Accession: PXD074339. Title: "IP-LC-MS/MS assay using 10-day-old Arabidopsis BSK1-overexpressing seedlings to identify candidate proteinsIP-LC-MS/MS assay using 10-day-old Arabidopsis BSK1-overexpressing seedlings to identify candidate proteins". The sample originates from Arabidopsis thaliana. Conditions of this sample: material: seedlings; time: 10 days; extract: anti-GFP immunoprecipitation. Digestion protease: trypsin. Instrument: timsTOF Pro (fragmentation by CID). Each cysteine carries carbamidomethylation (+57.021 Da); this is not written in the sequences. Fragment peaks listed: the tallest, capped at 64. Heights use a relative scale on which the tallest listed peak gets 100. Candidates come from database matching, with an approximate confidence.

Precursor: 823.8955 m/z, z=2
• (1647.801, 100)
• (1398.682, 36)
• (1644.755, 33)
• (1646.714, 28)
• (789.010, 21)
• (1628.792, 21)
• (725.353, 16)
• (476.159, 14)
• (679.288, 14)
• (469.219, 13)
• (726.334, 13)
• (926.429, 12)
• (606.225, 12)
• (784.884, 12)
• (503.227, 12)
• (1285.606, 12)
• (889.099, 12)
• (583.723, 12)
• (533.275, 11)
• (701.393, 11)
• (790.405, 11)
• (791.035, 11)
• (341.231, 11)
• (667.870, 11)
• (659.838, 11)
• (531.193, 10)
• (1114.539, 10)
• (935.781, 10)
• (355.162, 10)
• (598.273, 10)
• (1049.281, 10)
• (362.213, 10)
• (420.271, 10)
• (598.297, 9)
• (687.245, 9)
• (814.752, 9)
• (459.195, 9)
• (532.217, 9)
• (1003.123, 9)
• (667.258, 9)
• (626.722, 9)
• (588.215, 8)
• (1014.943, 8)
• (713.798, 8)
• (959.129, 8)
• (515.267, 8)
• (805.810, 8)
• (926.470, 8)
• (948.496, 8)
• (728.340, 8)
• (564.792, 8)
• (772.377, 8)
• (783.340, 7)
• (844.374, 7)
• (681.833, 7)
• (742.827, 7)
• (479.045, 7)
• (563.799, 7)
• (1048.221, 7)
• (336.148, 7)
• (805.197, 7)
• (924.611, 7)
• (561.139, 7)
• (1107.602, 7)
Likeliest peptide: TFIGNSTSIQEM[Oxidation]FR, probability 0.99
PTMs: oxidation on M12 | Chemical formula: C71H111N19O24S | Precursor error: -0.3 ppm | Intensity explained: 16% | Backbone bonds with an ion: 7 of 13 | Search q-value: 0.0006 | Observed mass: 1645.776 Da | Order not fixed by the main ion series: T1-F2, G4-N5, S6-T7, S8-I9, M12-R14
Ion assignments: 1398.682 = y12, 469.219 = y3, 726.334 = y5, 1285.606 = y11, 533.275 = b5, 1114.539 = y9, 598.273 = y4, 362.213 = b3, 515.267 = b5-H2O, 926.470 = y7